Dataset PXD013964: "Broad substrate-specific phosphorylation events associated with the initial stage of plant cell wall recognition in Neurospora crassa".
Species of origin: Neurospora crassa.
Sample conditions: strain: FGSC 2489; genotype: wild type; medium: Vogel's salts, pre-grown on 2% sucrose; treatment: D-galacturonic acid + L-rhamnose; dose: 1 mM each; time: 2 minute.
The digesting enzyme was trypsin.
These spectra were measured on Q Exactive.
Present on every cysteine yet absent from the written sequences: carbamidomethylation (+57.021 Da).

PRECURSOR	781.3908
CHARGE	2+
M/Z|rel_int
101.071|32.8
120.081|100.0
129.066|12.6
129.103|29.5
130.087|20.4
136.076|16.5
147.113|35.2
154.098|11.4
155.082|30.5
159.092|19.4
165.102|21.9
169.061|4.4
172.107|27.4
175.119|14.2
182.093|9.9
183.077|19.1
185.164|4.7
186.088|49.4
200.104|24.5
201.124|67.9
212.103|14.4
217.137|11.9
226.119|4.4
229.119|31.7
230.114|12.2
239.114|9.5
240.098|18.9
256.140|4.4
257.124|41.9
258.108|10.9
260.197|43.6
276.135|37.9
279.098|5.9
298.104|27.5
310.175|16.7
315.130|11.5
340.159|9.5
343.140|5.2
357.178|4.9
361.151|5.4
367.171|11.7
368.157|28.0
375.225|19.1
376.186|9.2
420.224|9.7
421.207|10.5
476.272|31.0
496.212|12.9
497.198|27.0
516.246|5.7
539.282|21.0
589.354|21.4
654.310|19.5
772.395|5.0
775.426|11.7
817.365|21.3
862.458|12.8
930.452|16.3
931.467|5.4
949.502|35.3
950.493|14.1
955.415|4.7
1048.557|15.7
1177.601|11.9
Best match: QAGQEVSSWLTDLK, probability 90%
Formula: C68H108N18O24
Theoretical neutral mass: 1560.7784 Da
Precursor mass error: -7.3 ppm
Intensity explained: 63%
Cleavages seen: 12 of 13
Species: Neurospora crassa
Residues the ladder does not order: Q1-A2
Identified fragments:
ion	m/z
a1	101.071
AG internal	129.066
y1-H2O	129.103
y1-NH3	130.087
y1	147.113
Imm-W	159.092
a2	172.107
b2-H2O	182.093
b2-NH3	183.077
GQ internal	186.088
b2	200.104
EV-CO internal	201.124
EV internal	229.119
QE-CO internal	230.114
b3-H2O	239.114
b3-NH3	240.098
b3	257.124
QE internal	258.108
y2	260.197
GQE internal	315.130
SSW-H2O internal	343.140
QEV internal	357.178
SSW internal	361.151
b4-H2O	367.171
b4-NH3	368.157
y3	375.225
y4	476.272
b5-H2O	496.212
b5-NH3	497.198
WLTD internal	516.246
y5	589.354
prec-H2O 2+	772.395
y6	775.426
y7	862.458
y8	949.502
b9-H2O	955.415
y9	1048.557
y10	1177.601